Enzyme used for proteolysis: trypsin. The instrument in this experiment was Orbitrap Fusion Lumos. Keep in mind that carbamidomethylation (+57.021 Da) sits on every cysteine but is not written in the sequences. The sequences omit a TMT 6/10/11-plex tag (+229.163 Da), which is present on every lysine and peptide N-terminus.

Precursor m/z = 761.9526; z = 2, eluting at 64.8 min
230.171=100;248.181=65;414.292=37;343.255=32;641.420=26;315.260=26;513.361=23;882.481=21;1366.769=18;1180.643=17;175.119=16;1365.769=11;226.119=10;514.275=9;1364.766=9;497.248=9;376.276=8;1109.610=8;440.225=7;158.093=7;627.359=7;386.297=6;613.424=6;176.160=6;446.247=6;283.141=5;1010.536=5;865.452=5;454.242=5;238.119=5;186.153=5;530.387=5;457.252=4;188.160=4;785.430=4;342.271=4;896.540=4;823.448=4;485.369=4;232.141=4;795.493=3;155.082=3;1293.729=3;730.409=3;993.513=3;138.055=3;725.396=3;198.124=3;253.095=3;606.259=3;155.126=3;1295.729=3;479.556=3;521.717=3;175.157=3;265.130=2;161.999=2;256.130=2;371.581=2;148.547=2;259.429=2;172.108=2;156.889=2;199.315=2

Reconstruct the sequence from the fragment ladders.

The precursor m/z of 761.9526 at charge 2+ translates to a neutral mass of 1521.891 Da.

y series, C-terminal end first, starting from the mass of water plus a proton (19.018):
y1 175.119: +156.101 = R
y2 232.141: +57.022 = G
y4 457.252: +225.111 = a gap that could be P + Q
y5 514.275: +57.023 = G
y6 627.359: +113.084 = L/I
y8 785.430: +158.071 = a gap that could be A + S, or G + T
y9 882.481: +97.051 = P
y10 1010.536: +128.055 = Q
y11 1109.610: +99.074 = V
y12 1180.643: +71.033 = A
Beyond the last y ion, up to the whole peptide (MH+): 342.25 = L/I with the terminal +229.16

Start at 1.007 (a proton) and follow the b series from the N-terminus:
b1 343.255: +342.248 = L/I with the terminal +229.16
b2 414.292: +71.037 = A
b3 513.361: +99.069 = V
b4 641.420: +128.059 = Q
b6 795.493: +154.073 = a gap that could be G + P
b7 896.540: +101.047 = T

Between the cleavages of b 795.493 and y 785.430, by the precursor mass: 57.02 = G

These steps get as far as LAVQPGTLG(225.111 Da)GR, leaving the gaps open. Read L as L or I.

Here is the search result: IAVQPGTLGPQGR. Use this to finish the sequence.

PQ accounts for the 225.111 gap (calc. 225.111).
Its calculated mass is 1521.883 Da, and the precursor gives 1521.891.

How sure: 0.99
Ion assignments: 155.08 [internal PG]; 158.09 [y1-NH3]; 175.12 [y1]; 198.12 [internal QP-CO]; 226.12 [internal QP]; 230.17 [cleaved tag]; 232.14 [y2]; 238.12 [internal PGT-H2O]; 256.13 [internal PGT]; 283.14 [internal QPG]; 315.26 [a1]; 343.26 [b1]; 386.30 [a2]; 414.29 [b2]; 440.23 [y4-NH3]; 457.25 [y4]; 485.37 [a3]; 497.25 [y5-NH3]; 513.36 [b3]; 514.28 [y5]; 613.42 [a4]; 627.36 [y6]; 641.42 [b4]; 785.43 [y8]; 795.49 [b6]; 865.45 [y9-NH3]; 882.48 [y9]; 896.54 [b7]; 993.51 [y10-NH3]; 1010.54 [y10]; 1109.61 [y11]; 1180.64 [y12]